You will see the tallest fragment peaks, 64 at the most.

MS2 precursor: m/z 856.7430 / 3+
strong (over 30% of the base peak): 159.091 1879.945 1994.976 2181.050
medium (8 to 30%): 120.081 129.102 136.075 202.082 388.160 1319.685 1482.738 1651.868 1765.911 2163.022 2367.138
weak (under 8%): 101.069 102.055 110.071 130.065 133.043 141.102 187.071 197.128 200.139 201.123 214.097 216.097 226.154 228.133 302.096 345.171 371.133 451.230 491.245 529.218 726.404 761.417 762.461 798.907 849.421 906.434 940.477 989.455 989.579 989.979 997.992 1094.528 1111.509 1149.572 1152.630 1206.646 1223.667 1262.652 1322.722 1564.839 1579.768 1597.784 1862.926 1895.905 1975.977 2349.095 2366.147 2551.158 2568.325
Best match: SNWWDNNSNQVAFSRGNRGFIV
Match probability: 0.90
Alternatives: -
Modified residues: none
Monoisotopic mass: 2567.2054 Da
Error: +0.7 ppm
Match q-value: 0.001
Neutral mass: 2567.207 Da
Order not fixed by the main ion series: S1-N2, N9-Q10, F13-V22
Annotated peaks:
2181.050	y19
1994.976	y18
1879.945	y17
159.091	imm(W)
1651.868	y15
1765.911	y16
2367.138	y20
2163.022	y19-H2O
202.082	b2
388.160	b3
120.081	imm(F)
1564.839	y14
1223.667	y11
1862.926	y17-NH3
1322.722	y12
1152.630	y10
940.477	y17++
200.139	int(QV-CO)
997.992	y18++
2349.095	y20-H2O
371.133	b3-NH3
228.133	int(QV)
101.069	imm(Q)
1206.646	y11-NH3

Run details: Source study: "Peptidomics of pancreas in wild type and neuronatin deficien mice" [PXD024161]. The sample originates from Mus musculus. Pancreas biopsies (~20 mg) homogenised in 6 M guanidine HCl, acetonitrile precipitation, HLB solid phase extraction, reduction and alkylation; nano LC on Ultimate 3000 with Q Exactive Plus Orbitrap, identification with Peaks against mouse SwissProt. Experimental condition: material: pancreas; extract: peptides, guanidine HCl extraction and solid phase extraction, reduced and alkylated. Data were acquired on peptides that had not been treated with a protease.